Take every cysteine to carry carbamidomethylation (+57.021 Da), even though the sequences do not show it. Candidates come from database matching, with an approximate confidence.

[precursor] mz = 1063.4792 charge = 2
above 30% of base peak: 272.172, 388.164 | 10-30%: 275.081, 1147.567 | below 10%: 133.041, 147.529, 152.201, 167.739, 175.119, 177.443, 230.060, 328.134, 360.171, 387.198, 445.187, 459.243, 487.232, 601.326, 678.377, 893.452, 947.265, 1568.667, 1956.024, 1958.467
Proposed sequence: CNIVACM(ox)NPSAGSFTIDPR, confident, 99%
Formula: C87H140N26O30S3
Calculated monoisotopic mass: 2124.9391 Da
Intensity explained: 90%
Backbone bonds with an ion: 9 of 18
Protein match: Male fertility factor kl5 (kl-5, Q5LJN5)
Protein positions: 2658-2676
Species: Drosophila melanogaster
Fragment ions: 133.04 a1; 175.12 y1; 272.17 y2; 275.08 b2; 360.17 a3; 387.20 y3; 388.16 b3; 487.23 b4; 601.33 y5; 1147.57 y11; 1568.67 y14

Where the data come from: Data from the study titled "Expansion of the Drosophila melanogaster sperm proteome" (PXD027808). The origin of the sample is Drosophila melanogaster. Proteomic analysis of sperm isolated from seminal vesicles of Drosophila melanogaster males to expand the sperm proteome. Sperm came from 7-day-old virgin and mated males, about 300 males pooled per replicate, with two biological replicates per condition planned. Recorded for this sample: strain: w1118; material: sperm from seminal vesicles; time: 7 days old; medium: cornmeal medium. enzyme=trypsin. Tandem mass spectra were obtained on Q Exactive.